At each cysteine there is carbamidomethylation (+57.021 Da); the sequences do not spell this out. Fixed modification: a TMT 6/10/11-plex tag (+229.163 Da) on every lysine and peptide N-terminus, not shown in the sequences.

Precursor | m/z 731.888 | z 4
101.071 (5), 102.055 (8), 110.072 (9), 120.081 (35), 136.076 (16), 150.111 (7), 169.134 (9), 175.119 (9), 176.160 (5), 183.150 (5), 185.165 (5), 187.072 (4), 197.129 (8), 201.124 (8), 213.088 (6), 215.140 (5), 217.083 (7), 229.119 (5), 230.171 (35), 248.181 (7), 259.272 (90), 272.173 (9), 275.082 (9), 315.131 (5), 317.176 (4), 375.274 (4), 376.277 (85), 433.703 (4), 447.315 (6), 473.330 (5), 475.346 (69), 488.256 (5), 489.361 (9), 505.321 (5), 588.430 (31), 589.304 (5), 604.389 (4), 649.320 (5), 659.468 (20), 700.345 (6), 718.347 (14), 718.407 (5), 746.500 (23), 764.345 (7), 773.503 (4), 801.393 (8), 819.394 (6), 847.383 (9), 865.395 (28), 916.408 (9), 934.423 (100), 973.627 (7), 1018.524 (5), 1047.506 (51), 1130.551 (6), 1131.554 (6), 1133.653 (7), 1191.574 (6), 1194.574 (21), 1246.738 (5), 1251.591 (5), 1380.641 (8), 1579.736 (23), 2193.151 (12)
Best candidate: EETETDLFGEQAVLCGGLSALVK
Chance of being right: 0.99
PTMs: only the fixed ones | Formula: C122[13C]8H212N28[15N]2O43S | Backbone bonds with an ion: 18 of 22 | From protein: Ketol-acid reductoisomerase (NADP(+)) (ilvC, P37253) | Organism: Bacillus subtilis | Observed mass: 2923.523 Da | Order taken from the database: E1-E2, Q11-A12, G16-L18
Assignments: 376.277 = y1, 475.346 = y2, 588.430 = y3, 659.468 = y4, 746.500 = y5, 973.627 = y8, 1133.653 = y9, 1246.738 = y10, 488.256 = b2, 589.304 = b3, 718.347 = b4, 819.394 = b5, 934.423 = b6, 1047.506 = b7, 1194.574 = b8, 1251.591 = b9, 1380.641 = b10, 1579.736 = b12, 916.408 = b6-18, 187.072 = GE internal, 201.124 = LS internal, 217.083 = TD internal, 229.119 = DL internal, 275.082 = CGG internal, 315.131 = GEQ internal, 101.071 = Imm-Q, 102.055 = Imm-E, 120.081 = Imm-F, 230.171 = whole tag

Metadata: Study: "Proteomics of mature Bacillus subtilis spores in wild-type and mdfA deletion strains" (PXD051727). Sample from Bacillus subtilis PY79. Enzyme used for proteolysis: trypsin. These spectra were measured on Orbitrap Fusion.